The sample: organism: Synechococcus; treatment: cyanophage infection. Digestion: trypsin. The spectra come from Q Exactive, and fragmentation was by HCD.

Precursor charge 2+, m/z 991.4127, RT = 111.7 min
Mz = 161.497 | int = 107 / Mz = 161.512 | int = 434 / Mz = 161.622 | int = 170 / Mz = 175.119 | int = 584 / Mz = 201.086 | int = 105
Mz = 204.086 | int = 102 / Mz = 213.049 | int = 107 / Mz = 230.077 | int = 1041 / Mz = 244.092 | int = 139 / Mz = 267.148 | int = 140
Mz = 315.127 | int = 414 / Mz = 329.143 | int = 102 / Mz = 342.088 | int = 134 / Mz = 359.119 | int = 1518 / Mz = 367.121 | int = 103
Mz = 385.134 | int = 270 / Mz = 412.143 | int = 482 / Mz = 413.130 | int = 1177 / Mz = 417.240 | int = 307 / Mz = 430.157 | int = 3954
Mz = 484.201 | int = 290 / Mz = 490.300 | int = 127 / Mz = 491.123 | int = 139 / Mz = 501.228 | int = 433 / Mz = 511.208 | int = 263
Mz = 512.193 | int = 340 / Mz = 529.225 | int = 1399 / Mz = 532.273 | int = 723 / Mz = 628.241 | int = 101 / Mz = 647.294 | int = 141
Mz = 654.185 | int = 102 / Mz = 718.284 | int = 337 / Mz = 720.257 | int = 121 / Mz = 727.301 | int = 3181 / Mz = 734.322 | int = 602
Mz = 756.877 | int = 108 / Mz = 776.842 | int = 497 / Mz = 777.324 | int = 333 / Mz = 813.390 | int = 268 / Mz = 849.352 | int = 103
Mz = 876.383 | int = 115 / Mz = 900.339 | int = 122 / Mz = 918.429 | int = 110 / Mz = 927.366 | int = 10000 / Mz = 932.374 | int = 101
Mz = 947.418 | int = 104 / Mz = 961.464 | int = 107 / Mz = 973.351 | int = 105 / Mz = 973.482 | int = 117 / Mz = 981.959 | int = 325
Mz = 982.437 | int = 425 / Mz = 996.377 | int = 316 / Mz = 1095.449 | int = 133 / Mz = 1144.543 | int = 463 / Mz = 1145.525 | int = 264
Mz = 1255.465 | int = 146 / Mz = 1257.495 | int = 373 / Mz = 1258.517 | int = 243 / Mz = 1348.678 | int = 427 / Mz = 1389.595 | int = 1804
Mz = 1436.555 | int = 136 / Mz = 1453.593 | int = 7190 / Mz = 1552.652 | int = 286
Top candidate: DNEAVPTC[+57.0215]VM[+15.9949]DSN[+0.9840]DLER (0.99)
Chemical formula: C77H124N22O35S2 | Calculated mass: 1980.8041 Da | Explained intensity: 63% | Backbone bonds with an ion: 13 of 16 | Measured neutral mass: 1980.811 Da | Order not shown by the fragments: D1-N2, P6-T7, L15-E16
Explained peaks: 175.119 y1, 417.240 y3, 532.273 y4, 647.294 y5, 734.322 y6, 849.352 y7, 996.377 y8, 1095.449 y9, 628.241 y10++, 1453.593 y12, 727.301 y12++, 1552.652 y13, 776.842 y13++, 230.077 b2, 359.119 b3, 430.157 b4, 529.225 b5, 1389.595 y12-CH4SO, 1436.555 y12-NH3, 718.284 y12-H2O++, 213.049 b2-NH3, 342.088 b3-NH3, 412.143 b4-H2O, 413.130 b4-NH3, 511.208 b5-H2O, 512.193 b5-NH3, 501.228 a5, 201.086 int. EA, 244.092 int. NE, 315.127 int. NEA